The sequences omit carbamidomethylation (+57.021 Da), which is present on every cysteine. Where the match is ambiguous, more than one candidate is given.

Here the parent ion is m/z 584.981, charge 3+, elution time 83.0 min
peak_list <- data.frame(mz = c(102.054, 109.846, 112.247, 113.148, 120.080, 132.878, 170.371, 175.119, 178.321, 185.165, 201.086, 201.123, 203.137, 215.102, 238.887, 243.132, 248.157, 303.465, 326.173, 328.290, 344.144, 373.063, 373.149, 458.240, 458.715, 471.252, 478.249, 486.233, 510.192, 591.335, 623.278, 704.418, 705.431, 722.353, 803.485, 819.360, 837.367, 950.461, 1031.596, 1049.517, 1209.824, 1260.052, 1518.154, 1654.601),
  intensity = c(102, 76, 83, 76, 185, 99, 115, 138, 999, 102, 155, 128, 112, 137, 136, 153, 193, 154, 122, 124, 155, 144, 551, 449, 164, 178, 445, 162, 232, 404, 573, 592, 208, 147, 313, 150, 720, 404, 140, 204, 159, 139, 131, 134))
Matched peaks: y2 +TK 248.157; y4 +SE(me) 478.249; y5 +L 591.335; y6 +I 704.418; y7 +V 803.485; y9 +DL 1031.596; b5 510.192; b6 +I 623.278; b7 +V 722.353; b8 +D 837.367; b9 +L 950.461; b10 +V 1049.517; b8-H2O 819.360; internal LS 201.123; internal VD 215.102; imm(E) 102.054
What it could be:
* HGEEGIVDLVILSE(me)TK (confidence 0.90)
Mods: methylation on E14
Molecular formula: C77H129N19O27
Monoisotopic mass: 1751.9305 Da
Share of listed intensity explained: 47%
Cleavages seen: 9 of 15
Precursor neutral mass: 1751.921 Da

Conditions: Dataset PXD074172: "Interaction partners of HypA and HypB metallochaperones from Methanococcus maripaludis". Material from Methanococcus maripaludis was analysed. Proteins were digested with trypsin. Instrument used: Orbitrap Fusion Lumos.